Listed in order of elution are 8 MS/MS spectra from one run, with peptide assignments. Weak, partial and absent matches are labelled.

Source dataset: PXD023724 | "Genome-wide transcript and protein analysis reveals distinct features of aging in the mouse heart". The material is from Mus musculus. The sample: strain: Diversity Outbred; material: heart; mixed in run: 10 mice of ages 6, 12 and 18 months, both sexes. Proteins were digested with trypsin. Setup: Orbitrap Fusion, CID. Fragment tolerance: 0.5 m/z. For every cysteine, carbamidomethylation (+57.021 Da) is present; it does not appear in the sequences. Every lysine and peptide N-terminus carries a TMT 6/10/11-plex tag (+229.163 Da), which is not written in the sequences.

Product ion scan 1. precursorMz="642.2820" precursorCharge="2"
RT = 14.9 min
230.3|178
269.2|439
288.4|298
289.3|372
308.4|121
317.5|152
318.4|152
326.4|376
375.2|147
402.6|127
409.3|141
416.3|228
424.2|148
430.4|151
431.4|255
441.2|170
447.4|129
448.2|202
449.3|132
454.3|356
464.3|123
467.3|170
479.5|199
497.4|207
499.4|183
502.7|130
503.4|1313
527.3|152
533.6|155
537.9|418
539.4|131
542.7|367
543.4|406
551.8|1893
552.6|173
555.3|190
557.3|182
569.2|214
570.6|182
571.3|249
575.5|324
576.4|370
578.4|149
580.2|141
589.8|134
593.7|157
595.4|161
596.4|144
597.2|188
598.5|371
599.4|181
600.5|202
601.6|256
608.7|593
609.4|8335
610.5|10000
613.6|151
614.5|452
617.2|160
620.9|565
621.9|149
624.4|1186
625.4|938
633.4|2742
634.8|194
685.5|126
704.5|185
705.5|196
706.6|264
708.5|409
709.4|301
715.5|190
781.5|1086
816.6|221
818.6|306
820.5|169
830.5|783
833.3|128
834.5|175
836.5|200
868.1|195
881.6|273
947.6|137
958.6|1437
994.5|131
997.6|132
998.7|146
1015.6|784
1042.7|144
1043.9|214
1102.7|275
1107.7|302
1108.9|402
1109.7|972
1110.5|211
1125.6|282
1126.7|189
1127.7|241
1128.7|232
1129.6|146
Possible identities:
1. DASPDDQGSY (secure)
Identified fragments:
y2 269.2
b2 416.3
y4 454.3
b3 503.4
b4 600.5
prec-H2O++ 633.4
y7 781.5
b6 830.5
b7 958.6
b8 1015.6
b9 1102.7

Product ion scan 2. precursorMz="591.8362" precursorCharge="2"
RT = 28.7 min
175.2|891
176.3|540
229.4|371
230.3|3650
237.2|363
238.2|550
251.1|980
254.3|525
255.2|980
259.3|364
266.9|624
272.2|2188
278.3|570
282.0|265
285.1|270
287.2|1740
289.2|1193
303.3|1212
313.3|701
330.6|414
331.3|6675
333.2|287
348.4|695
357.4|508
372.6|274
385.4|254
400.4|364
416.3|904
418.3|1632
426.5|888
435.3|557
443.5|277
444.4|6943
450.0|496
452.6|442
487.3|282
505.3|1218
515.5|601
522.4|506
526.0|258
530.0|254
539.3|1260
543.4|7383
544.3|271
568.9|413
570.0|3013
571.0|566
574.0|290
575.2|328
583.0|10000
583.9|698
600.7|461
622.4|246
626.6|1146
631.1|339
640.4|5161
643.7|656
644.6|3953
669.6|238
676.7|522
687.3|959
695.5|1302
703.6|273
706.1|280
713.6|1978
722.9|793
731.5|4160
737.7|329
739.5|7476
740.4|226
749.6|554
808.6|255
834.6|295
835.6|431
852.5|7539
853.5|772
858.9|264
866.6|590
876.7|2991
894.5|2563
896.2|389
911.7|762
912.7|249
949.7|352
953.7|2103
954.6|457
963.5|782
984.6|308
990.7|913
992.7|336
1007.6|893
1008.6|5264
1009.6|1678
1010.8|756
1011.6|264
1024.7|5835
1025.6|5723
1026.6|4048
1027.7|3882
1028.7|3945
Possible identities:
1. TIVTSYNR (secure)
Identified fragments:
y1 175.2
y2-NH3 272.2
y2 289.2
a1 303.3
b1 331.3
a2 416.3
y3-NH3 435.3
b2 444.4
a3 515.5
y4 539.3
b3 543.4
b3 isotope 544.3
prec-H2O++ 583.0
y5-H2O 622.4
b4-H2O 626.6
y5 640.4
b4 644.6
b5-H2O 713.6
b5 731.5
y6 739.5
y6 isotope 740.4
y7-H2O 834.6
y7-NH3 835.6
y7 852.5
y7 isotope 853.5
a6 866.6
b6 894.5
b7-H2O 990.7
b7 1008.6
b7 isotope 1009.6

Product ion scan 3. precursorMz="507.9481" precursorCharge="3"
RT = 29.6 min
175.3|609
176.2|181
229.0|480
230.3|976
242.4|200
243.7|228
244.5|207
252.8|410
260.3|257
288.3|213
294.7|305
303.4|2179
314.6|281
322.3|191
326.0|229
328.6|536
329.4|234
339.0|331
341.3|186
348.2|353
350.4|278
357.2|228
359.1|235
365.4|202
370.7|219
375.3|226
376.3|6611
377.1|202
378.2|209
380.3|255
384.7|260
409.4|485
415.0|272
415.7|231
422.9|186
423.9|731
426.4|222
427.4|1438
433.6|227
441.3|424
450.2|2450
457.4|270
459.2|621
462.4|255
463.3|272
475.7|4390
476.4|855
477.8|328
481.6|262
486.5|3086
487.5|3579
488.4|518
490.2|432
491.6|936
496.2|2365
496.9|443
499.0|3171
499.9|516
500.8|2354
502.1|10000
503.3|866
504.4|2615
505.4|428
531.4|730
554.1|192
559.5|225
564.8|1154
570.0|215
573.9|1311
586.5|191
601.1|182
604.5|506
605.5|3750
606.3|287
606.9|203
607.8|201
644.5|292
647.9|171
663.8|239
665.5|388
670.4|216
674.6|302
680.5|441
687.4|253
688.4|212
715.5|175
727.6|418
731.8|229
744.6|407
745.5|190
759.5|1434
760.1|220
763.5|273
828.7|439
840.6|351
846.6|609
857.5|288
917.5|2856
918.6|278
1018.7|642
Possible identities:
1. PGM[Oxidation]IDSATQK (favoured)
2. P[Oxidation]GMIDSATQK (outside chance)
Same sequence; the site is what is uncertain.
Identified fragments (best match):
y3++ 303.4
y1 376.3
y1 isotope 377.1
b7-H2O++ 450.2
y2-H2O 486.5
y7-H2O++ or y2-NH3 487.5
y7++ 496.2
b8-H2O++ 500.8
prec-H2O+++ 502.1
y2 504.4
y2 isotope 505.4
b3 531.4
b9-H2O++ 564.8
b9++ 573.9
y3 605.5
y3 isotope 606.3
b4 644.5
b5 759.5
y5 763.5
b6 846.6
b7 917.5
b7 isotope 918.6

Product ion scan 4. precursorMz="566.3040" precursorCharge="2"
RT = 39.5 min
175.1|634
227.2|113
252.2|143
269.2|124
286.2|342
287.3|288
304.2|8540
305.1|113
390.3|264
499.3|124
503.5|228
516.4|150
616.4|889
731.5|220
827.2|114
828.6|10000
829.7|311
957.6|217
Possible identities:
1. CIIPN[Deamidated]ER (secure)
Identified fragments:
y1 175.1
y2-H2O 286.2
y2 304.2
b1 390.3
y4-NH3 499.3
b2 503.5
y4 516.4
b3 616.4
b5 828.6
b5 isotope 829.7
b6 957.6

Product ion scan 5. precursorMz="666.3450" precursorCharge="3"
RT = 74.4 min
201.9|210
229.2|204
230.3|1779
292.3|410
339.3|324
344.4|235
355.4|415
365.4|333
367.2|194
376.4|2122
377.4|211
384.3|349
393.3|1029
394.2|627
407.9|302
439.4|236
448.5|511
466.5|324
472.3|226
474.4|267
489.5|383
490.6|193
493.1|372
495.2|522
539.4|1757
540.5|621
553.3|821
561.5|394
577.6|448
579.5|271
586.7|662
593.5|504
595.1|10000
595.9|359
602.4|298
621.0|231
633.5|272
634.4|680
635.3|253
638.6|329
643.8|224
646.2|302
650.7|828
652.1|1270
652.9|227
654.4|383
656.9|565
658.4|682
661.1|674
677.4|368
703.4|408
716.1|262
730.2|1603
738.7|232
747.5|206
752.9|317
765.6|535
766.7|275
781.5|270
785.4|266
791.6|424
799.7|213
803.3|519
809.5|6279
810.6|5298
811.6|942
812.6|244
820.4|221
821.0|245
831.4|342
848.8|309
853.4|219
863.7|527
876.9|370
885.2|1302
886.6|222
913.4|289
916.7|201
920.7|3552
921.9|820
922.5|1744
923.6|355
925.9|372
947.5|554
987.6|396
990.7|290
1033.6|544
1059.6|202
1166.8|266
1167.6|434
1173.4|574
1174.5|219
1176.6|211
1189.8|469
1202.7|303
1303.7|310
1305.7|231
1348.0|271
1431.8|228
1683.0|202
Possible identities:
1. YTVTDLQAGEEYK plus a sodium ion in place of a proton (+21.982 Da), site not determined (probable)
Identified fragments:
y1 376.4
y1 isotope 377.4
b1 393.3
y6++ 474.4
y2 539.4
y2 isotope 540.5
b8++ 561.5
b3 593.5
y8++ 595.1
y9++ 652.1
b10++ 654.4
b11++ 730.2
b5 809.5
b6 922.5
b6 isotope 923.6
y6 947.5
b7-NH3 1033.6
y9 1303.7

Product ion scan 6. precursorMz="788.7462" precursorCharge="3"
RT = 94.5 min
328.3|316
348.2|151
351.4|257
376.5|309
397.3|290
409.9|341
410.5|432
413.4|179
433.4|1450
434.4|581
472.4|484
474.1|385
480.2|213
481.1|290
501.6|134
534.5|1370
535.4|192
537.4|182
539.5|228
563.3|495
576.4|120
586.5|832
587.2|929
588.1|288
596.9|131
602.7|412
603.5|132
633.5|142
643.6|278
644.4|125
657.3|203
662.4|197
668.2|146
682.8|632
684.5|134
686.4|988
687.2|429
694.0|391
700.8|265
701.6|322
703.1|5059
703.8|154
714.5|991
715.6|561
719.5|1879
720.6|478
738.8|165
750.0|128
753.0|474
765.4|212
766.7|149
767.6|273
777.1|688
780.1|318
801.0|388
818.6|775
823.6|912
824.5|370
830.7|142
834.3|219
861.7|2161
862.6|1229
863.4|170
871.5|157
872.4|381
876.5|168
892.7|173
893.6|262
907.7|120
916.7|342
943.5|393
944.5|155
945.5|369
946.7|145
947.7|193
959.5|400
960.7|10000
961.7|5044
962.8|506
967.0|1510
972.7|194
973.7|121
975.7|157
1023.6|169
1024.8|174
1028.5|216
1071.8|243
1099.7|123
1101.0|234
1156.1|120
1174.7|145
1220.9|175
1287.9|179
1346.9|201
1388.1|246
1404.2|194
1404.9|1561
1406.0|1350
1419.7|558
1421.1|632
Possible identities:
1. AAVDAGFVPN[Deamidated]DMQVGQTGK (probable)
2. AAVDAGFVPNDMQ[Deamidated]VGQTGK (outside chance)
Same sequence; the site is what is uncertain.
Identified fragments (best match):
y1 376.5
y6++ 409.9
y2 433.4
y2 isotope 434.4
y3 534.5
y3 isotope 535.4
y8++ 539.5
b4 586.5
b10++ 587.2
a6 686.4
y11++ 703.1
b6 714.5
b6 isotope 715.6
y5 719.5
y5 isotope 720.6
y6 818.6
b14++ 823.6
b7 861.7
b7 isotope 862.6
b8 960.7
b8 isotope 961.7
y11 1404.9
y11 isotope 1406.0

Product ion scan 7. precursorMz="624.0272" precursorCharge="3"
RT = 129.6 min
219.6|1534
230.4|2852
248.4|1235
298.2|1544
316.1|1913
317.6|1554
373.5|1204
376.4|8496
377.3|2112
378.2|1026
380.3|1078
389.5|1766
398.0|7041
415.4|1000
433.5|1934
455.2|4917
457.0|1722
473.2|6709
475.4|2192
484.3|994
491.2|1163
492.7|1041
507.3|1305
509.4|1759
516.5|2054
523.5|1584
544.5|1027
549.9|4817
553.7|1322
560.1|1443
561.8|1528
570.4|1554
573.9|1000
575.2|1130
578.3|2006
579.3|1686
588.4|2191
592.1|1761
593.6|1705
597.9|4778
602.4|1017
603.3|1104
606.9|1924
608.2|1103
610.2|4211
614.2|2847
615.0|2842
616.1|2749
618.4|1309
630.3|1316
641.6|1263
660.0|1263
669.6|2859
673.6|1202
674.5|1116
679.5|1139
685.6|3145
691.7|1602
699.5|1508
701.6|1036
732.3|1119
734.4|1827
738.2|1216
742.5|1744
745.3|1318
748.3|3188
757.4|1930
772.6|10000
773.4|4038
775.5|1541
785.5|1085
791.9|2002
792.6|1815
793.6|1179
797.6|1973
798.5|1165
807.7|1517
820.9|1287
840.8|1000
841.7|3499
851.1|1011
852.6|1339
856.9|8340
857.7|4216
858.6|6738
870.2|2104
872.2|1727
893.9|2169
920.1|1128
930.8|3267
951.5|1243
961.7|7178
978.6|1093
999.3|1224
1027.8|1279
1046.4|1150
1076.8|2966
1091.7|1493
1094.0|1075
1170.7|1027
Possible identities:
1. GGLIVYEDSPLVK plus a sodium ion in place of a proton (+21.982 Da), site not determined (probable)
Identified fragments:
y1 376.4
y1 isotope 377.3
y6++ 455.2
y2 475.4
b8++ 549.9
b4 or y3-H2O 570.4
b9++ 593.6
b5 669.6
y4 685.6
b12++ 748.3
y5 772.6
y5 isotope 773.4
y12++ 792.6
b7 961.7

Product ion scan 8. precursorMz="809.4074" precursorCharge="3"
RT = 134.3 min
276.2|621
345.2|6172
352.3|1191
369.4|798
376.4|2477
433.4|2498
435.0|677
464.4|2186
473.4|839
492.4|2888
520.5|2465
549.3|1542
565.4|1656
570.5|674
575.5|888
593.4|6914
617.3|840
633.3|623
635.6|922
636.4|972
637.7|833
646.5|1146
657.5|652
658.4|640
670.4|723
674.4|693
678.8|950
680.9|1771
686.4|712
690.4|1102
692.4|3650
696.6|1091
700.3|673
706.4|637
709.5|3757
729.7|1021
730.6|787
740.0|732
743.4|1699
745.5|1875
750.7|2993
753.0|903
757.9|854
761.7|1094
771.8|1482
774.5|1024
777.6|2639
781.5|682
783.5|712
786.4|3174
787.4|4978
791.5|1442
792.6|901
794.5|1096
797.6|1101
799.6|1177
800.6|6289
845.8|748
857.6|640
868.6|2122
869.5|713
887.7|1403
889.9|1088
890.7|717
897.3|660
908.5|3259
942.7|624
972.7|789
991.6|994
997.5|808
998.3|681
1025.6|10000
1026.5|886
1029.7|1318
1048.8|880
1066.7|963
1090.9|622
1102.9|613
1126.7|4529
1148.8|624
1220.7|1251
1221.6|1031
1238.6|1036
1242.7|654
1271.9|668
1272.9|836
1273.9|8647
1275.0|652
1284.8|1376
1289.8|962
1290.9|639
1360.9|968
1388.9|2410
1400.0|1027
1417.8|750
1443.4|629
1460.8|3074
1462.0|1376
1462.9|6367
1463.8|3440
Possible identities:
1. LM[Dioxidation]ATLFSTYASADTGDSGK (favoured)
Identified fragments:
y1 376.4
y2 433.4
y3 520.5
a3 549.3
y4 635.6
b9-H2O++ 636.4
y5-H2O 674.4
b10++ 680.9
y5 692.4
b5 791.5
b5 isotope 792.6
b15-H2O++ 887.7
y7 908.5
b17++ 997.5
b7 1025.6
b7 isotope 1026.5
y9 1066.7
b8 1126.7
b9 1289.8
b9 isotope 1290.9